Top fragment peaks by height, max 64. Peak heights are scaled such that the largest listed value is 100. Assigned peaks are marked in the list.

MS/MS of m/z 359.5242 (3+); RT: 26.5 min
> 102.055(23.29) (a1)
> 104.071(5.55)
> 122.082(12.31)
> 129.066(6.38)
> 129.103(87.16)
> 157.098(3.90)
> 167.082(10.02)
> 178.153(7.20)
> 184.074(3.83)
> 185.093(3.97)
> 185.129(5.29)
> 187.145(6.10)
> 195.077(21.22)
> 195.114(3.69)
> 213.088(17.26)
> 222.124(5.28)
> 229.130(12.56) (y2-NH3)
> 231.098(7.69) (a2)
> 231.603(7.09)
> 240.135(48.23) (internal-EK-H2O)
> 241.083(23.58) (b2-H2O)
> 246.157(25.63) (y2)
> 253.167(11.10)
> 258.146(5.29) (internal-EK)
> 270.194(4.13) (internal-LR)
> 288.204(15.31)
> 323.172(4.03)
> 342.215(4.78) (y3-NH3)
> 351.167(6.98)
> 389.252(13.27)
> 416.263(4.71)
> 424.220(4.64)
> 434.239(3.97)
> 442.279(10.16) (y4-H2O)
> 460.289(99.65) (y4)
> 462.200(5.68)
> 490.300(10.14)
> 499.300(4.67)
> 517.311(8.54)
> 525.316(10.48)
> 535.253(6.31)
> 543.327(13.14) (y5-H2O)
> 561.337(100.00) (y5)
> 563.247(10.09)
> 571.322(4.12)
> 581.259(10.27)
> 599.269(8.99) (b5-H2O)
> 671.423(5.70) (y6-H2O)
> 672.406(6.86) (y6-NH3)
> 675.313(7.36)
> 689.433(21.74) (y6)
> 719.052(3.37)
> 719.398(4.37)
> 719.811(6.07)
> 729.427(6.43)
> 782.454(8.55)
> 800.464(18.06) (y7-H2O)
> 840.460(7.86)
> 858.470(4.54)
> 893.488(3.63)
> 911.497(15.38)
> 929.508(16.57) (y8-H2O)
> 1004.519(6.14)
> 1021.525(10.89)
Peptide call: EEEKTTLRA (prob. 99%)
Chemical formula: C44H77N13O18; Share of listed intensity explained: 52%; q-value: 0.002; Organism: Homo sapiens; Observed mass: 1075.551 Da

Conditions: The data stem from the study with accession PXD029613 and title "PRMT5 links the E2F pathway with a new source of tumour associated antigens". Organism of origin: Homo sapiens. Proteolytic digestion was not part of the sample preparation. MS instrument: Orbitrap Fusion Lumos.